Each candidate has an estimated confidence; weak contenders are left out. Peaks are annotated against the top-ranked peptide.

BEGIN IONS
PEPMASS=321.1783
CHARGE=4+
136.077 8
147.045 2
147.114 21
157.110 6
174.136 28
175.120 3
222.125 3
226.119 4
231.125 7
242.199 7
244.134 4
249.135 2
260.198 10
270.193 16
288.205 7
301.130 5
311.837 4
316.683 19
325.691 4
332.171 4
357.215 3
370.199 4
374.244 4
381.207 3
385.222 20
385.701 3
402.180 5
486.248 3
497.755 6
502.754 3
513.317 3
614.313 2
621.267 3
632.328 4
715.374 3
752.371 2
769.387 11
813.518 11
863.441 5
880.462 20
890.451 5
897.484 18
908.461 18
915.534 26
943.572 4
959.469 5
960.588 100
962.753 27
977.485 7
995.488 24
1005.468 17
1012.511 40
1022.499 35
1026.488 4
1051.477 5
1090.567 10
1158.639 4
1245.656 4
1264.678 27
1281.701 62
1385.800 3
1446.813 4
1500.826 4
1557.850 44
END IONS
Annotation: y1 (147.114); y2 (260.198); y3 (374.244); y5 (632.328); y6 (769.387); y7 (897.484); y8 (1012.511); b2 (270.193); b3 (385.222); b4 (513.317); b5^2 (325.691); b7 (908.461); b8 (1022.499); y3-NH3 (357.215); y5-H2O (614.313); y7-NH3 (880.462); y8-NH3 (995.488); y8-H2O^2 (497.755); b5-H2O^2 (316.683); b6-H2O^2 (381.207); b7-H2O (890.451); b8-H2O^2 (502.754); a2 (242.199); precursor (1281.701)
Potential peptides:
- RLN(deam)KHEENLK, probability 99%
Elemental formula: C54H92N18O18; Theoretical neutral mass: 1280.6837 Da; Precursor error: +0.3 ppm; Cleavages seen: 7 of 9; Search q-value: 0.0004; Protein: Large ribosomal subunit protein uL29 (RPL35, P42766); Residues: 94-103

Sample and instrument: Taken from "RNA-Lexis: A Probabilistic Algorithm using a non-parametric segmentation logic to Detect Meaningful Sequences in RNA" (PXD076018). Sample species: Homo sapiens. The digest was prepared with trypsin. Data acquired on Orbitrap Exploris 480. The software merged each recognised isotope cluster into one peak at charge 1.